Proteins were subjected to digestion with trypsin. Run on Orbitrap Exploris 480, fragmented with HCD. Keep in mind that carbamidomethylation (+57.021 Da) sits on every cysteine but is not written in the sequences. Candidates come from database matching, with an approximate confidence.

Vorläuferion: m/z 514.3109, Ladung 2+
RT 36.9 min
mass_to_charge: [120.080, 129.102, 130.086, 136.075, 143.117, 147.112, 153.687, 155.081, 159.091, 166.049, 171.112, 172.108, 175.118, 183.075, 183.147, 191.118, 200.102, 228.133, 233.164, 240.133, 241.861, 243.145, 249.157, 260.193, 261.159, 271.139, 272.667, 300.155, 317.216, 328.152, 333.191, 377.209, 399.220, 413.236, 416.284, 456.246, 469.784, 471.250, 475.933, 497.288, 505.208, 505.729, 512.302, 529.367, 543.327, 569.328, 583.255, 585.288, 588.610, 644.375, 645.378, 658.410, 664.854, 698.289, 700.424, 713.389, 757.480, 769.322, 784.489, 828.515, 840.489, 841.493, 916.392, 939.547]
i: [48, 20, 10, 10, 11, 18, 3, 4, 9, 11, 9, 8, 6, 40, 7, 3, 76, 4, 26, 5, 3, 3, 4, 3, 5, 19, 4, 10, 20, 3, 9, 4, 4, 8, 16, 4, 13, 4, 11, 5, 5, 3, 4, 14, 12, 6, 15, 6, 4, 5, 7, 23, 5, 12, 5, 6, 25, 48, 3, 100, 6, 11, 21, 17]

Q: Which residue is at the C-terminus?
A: K = lysine.

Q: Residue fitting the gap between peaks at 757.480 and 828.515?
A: The spacing of 71.035 matches alanine (A), whose residue mass is 71.037.

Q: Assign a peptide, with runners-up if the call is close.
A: AQAVEIVGLK
How sure: confident, 99%

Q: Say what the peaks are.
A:
y8 828.515
b2 200.102
b2-17 183.075
y7 757.480
y6 658.410
y1-18 129.102
y3 317.216
b3 271.139
y1 147.112
y9-17 939.547
y4 416.284
y5 529.367
y9-18^2+ 469.784
AV-28 internal 143.117
AVE internal 300.155
y1-17 130.086
AV internal 171.112
a2 172.108
AVEI internal 413.236
EIVG internal 399.220
a3 243.145
y2 260.193

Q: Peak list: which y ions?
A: y1, y2, y3, y4, y5, y6, y7 and y8.

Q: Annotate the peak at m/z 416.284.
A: The ion at m/z 416.284 is y4, corresponding to the last 4 residues (VGLK), charge 1+.

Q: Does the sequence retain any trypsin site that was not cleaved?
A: Count: 0.